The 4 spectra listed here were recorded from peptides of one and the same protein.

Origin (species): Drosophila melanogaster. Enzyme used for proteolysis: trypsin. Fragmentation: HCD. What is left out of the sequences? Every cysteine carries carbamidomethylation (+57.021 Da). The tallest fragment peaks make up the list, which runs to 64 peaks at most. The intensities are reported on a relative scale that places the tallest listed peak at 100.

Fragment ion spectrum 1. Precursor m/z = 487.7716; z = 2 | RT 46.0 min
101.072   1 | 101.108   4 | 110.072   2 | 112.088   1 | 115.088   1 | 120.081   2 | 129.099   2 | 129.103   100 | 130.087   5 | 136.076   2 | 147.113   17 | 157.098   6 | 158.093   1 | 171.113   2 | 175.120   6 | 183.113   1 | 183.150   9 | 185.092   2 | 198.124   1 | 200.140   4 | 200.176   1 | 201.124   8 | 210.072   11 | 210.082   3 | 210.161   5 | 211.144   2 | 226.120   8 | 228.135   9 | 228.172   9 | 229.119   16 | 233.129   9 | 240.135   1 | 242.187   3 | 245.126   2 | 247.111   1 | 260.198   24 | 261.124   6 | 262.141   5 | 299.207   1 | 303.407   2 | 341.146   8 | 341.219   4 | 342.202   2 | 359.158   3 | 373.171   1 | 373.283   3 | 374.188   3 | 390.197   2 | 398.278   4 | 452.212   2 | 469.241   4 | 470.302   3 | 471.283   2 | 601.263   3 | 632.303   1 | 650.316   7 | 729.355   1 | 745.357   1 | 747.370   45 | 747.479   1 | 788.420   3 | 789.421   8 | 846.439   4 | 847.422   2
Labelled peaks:
101.072 → imm. Q
101.108 → a1
129.103 → y1-H2O
130.087 → y1-NH3
136.076 → imm. Y
147.113 → y1
200.176 → a2
210.161 → b2-H2O
211.144 → b2-NH3
228.172 → b2
262.141 → y2
341.146 → internal PQD
373.171 → y3-NH3
374.188 → y6^2+
390.197 → y3
469.241 → y4-H2O
601.263 → internal PYPQD
632.303 → y5-H2O
650.316 → y5
729.355 → y6-H2O
747.370 → y6
846.439 → y7
Candidates: {"KVPYPQDK": 0.99}

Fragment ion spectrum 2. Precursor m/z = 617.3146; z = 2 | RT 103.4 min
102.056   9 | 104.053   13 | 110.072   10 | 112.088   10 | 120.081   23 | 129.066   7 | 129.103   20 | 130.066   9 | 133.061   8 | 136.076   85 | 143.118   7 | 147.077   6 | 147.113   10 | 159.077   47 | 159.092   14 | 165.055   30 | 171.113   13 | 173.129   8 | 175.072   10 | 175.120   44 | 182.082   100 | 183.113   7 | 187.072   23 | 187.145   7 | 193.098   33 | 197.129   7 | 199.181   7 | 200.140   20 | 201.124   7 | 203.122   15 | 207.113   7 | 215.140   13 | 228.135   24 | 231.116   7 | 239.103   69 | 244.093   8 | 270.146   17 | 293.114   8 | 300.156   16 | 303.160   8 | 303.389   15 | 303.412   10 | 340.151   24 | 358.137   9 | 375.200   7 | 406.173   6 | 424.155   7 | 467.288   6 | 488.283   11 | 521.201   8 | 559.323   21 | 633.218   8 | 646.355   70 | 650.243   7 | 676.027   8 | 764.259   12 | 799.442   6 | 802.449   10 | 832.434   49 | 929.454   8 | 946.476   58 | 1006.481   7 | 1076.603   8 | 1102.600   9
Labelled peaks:
102.056 → imm. E
112.088 → imm. R-NH3
147.077 → a2
159.092 → imm. W
175.072 → b2
175.120 → y1
270.146 → b3-H2O
375.200 → y3
488.283 → y4
559.323 → y5
646.355 → y6
832.434 → y7
929.454 → y8-NH3
946.476 → y8
Candidates: {"SSINWSALAER": 0.99}

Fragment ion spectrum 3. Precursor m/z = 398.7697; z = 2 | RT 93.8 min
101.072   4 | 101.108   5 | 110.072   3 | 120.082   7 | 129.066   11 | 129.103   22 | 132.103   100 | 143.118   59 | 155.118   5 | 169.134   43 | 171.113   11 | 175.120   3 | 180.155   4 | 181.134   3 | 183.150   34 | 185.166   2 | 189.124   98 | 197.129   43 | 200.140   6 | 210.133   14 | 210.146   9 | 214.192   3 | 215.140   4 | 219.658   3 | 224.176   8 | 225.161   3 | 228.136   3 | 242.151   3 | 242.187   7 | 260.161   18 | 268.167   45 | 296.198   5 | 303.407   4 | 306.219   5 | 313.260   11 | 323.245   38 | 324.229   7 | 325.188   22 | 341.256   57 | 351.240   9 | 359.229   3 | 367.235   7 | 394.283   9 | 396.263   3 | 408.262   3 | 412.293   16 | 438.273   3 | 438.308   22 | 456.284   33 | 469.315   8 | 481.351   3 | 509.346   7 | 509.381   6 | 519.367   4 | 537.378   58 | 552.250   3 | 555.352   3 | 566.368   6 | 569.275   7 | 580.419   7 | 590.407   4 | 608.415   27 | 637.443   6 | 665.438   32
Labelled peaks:
101.072 → internal AG-CO
101.108 → a1
129.066 → internal AG
132.103 → y1
169.134 → internal VP-CO
171.113 → y2-H2O
189.124 → y2
197.129 → internal VP
214.192 → a2
219.658 → b4^2+
224.176 → b2-H2O
225.161 → b2-NH3
228.136 → internal VAG
242.151 → y3-H2O
242.187 → b2
260.161 → y3
268.167 → internal PVA
296.198 → b6-NH3^2+
313.260 → a3
323.245 → b3-H2O
324.229 → b3-NH3
325.188 → internal PVAG
341.256 → b3
359.229 → y4
367.235 → internal VPVA
438.308 → b4
456.284 → y5
509.381 → a5
519.367 → b5-H2O
537.378 → b5
555.352 → y6
580.419 → a6
590.407 → b6-H2O
608.415 → b6
637.443 → a7
665.438 → b7
Candidates: {"KLVPVAGL": 0.99}

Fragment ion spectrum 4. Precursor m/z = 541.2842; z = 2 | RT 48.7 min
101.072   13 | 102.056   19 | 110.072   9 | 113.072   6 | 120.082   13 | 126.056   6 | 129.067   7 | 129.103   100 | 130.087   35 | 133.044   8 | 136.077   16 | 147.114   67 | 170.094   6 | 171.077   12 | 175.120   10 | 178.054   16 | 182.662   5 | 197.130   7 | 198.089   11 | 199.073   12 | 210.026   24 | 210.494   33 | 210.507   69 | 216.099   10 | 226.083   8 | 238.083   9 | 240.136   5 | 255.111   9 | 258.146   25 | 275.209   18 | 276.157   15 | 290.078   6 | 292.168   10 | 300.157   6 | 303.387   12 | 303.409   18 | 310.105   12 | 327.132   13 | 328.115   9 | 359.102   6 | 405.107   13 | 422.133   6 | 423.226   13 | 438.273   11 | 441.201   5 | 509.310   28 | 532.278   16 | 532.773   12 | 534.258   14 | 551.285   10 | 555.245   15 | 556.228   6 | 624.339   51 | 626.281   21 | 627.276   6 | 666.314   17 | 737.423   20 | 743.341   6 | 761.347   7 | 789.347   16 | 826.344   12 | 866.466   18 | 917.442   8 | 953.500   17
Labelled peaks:
101.072 → a1
102.056 → imm. E
129.103 → y1-H2O
130.087 → y1-NH3
136.077 → imm. Y
147.114 → y1
198.089 → b2-H2O
199.073 → b2-NH3
216.099 → b2
275.209 → y2
292.168 → internal YK
300.157 → internal IDA
327.132 → b3-H2O
328.115 → b3-NH3
438.273 → y3
441.201 → b4-NH3
509.310 → y4
532.278 → prec-H2O^2+
532.773 → prec-NH3^2+
555.245 → b5-H2O
556.228 → b5-NH3
624.339 → y5
626.281 → b6-H2O
737.423 → y6
789.347 → b7-H2O
866.466 → y7
917.442 → b8-H2O
953.500 → y8
Candidates: {"QSEIDAYKK": 0.99}

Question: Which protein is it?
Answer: ATP synthase subunit d, mitochondrial (ATPsynD, Q24251).

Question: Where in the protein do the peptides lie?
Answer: SSINWSALAER (9-19), KLVPVAGL (59-66), KVPYPQDK (78-85), QSEIDAYKK (98-106).

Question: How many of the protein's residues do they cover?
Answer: They cover 36 of 178 residues (20%).